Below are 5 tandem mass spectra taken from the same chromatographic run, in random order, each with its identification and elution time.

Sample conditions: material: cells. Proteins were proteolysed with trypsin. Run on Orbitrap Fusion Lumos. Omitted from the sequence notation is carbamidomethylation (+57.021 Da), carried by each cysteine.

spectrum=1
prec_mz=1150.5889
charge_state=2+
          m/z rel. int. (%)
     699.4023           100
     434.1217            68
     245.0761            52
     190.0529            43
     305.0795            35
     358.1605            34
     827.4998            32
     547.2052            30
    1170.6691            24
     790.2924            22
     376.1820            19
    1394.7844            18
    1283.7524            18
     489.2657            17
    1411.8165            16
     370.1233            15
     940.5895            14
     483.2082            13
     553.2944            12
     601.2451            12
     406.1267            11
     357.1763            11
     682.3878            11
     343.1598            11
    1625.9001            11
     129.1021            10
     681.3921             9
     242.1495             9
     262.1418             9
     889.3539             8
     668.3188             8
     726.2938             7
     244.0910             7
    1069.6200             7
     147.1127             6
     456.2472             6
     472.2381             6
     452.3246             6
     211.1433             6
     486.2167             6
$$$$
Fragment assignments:
ion	m/z
y(1)	147.1127
y(2)	262.1418
y(3)	376.1820
y(4)	489.2657
y(6)	699.4023
y(7)	827.4998
y(8)	940.5895
y(9)	1069.6200
y(10)	1170.6691
y(11)	1283.7524
y(12)	1411.8165
y(14)	1625.9001
b(1)	190.0529
b(2)	305.0795
b(3)	434.1217
b(4)	547.2052
b(6)	790.2924
b(7)	889.3539
y(1)-H2O	129.1021
y(4)-NH3	472.2381
y(6)-H2O	681.3921
y(12)-NH3	1394.7844
b(3)-CH4SO	370.1233
b(4)-CH4SO	483.2082
b(6)-CH4SO	726.2938
a(3)	406.1267
int PL	211.1433
int LQ	242.1495
int QD	244.0910
int DE	245.0761
int QDV	343.1598
int LQD	357.1763
int DEL	358.1605
int IKPL	452.3246
int LQDV	456.2472
int DELQ	486.2167
int PLLND	553.2944
Match: [Acetyl]-M[Oxidation]DELQDVQLTEIKPLLNDK
Reliability: confident
Recorded at 15.1 min

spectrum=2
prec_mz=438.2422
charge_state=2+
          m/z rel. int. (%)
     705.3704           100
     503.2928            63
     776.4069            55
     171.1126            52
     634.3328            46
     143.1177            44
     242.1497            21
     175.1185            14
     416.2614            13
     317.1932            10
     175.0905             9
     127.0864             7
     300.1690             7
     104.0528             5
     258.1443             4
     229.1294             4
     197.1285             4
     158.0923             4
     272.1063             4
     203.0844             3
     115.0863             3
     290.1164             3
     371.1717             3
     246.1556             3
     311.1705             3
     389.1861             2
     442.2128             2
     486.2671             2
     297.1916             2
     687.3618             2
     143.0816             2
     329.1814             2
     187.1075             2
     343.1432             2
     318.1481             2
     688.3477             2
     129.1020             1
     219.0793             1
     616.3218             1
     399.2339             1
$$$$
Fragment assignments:
ion	m/z
y(1)	175.1185
y(2)	246.1556
y(3)	317.1932
y(4)	416.2614
y(5)	503.2928
y(6)	634.3328
y(7)	705.3704
y(8)	776.4069
b(2)	171.1126
b(3)	242.1497
y(1)-NH3	158.0923
y(2)-NH3	229.1294
y(3)-NH3	300.1690
y(4)-NH3	399.2339
y(5)-NH3	486.2671
y(6)-H2O	616.3218
y(7)-H2O	687.3618
y(7)-NH3	688.3477
b(5)-H2O	442.2128
a(2)	143.1177
int AA-CO	115.0863
int AA	143.0816
int AM-CO	175.0905
int SV	187.1075
int AM	203.0844
int MS	219.0793
int SVA	258.1443
int AMS-H2O	272.1063
int AMS	290.1164
int MSV	318.1481
int SVAA	329.1814
int AMSV	389.1861
imm. M	104.0528
Match: VAAMSVAAR
Reliability: confident
Recorded at 5.3 min

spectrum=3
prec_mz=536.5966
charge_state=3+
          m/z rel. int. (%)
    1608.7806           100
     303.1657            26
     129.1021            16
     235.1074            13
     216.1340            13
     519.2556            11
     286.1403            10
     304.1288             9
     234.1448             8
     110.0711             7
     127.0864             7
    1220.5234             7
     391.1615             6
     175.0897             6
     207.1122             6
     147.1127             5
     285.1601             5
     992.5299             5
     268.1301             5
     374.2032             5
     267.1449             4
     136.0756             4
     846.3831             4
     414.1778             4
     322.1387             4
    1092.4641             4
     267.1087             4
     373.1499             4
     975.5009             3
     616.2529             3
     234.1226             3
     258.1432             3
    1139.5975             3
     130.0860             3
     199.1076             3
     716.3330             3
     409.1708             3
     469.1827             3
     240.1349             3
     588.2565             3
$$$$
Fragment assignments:
ion	m/z
y(1)	147.1127
y(8)	992.5299
y(9)	1139.5975
b(4)	469.1827
b(5)	616.2529
b(7)++	414.1778
b(9)	1092.4641
b(10)	1220.5234
y(1)-H2O	129.1021
y(1)-NH3	130.0860
y(2)-NH3	258.1432
y(8)-NH3	975.5009
a(2)	175.0897
a(3)	304.1288
a(5)	588.2565
imm. H	110.0711
Match: AMEHFPNHQQLQK
Reliability: confident
Recorded at 4.1 min

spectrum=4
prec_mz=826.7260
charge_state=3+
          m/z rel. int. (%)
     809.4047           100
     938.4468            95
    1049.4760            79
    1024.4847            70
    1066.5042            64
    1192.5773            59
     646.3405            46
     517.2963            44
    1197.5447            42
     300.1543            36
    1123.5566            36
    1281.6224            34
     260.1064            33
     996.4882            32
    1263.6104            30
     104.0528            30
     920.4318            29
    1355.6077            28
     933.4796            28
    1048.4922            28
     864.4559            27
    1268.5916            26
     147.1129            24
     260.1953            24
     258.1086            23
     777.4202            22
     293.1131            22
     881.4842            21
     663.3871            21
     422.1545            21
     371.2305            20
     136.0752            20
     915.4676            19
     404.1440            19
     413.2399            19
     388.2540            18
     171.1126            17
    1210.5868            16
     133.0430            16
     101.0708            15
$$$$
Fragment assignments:
ion	m/z
y(1)	147.1129
y(2)	260.1953
y(3)	388.2540
y(4)	517.2963
y(5)	646.3405
y(6)	809.4047
y(7)	938.4468
y(8)	1066.5042
y(9)	1197.5447
y(10)	1268.5916
y(11)	1355.6077
b(2)	171.1126
b(3)	300.1543
b(4)	413.2399
b(6)	663.3871
b(7)	777.4202
b(8)	864.4559
b(9)	1024.4847
b(10)	1123.5566
b(11)	1210.5868
b(12)	1281.6224
y(3)-NH3	371.2305
y(7)-H2O	920.4318
y(8)-H2O	1048.4922
y(8)-NH3	1049.4760
b(11)-H2O	1192.5773
b(12)-H2O	1263.6104
a(9)	996.4882
int QE	258.1086
int CV	260.1064
int EY	293.1131
int EYE-H2O	404.1440
int EYE	422.1545
imm. Q	101.0708
imm. M	104.0528
imm. C(cam)	133.0430
imm. Y	136.0752
Match: LGELIHNSCVSAMQEYEEQLK
Reliability: confident
Recorded at 11.7 min

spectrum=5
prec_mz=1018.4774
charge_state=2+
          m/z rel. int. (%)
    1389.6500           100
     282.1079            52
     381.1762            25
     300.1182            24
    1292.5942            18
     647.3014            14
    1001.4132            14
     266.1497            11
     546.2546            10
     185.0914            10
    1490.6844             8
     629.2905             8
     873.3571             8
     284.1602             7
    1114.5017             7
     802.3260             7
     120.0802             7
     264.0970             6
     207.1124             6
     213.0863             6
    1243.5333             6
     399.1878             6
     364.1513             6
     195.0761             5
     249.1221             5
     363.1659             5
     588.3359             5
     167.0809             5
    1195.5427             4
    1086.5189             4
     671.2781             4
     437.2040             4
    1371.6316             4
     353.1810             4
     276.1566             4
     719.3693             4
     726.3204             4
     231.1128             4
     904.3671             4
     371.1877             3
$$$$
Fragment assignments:
ion	m/z
y(2)	276.1566
y(5)	588.3359
y(6)	719.3693
y(10)	1195.5427
y(11)	1292.5942
y(12)	1389.6500
y(13)	1490.6844
b(2)	213.0863
b(3)	300.1182
b(4)	399.1878
b(5)	546.2546
b(6)	647.3014
y(12)-H2O	1371.6316
b(2)-H2O	195.0761
b(3)-H2O	282.1079
b(4)-H2O	381.1762
b(6)-H2O	629.2905
a(2)	185.0914
int FT-H2O	231.1128
int FT	249.1221
int PSV-H2O	266.1497
int PSV	284.1602
int PPSTCQ	671.2781
imm. F	120.0802
Match: DPSVFTPPSTCQMAQLEK
Reliability: confident
Recorded at 12.7 min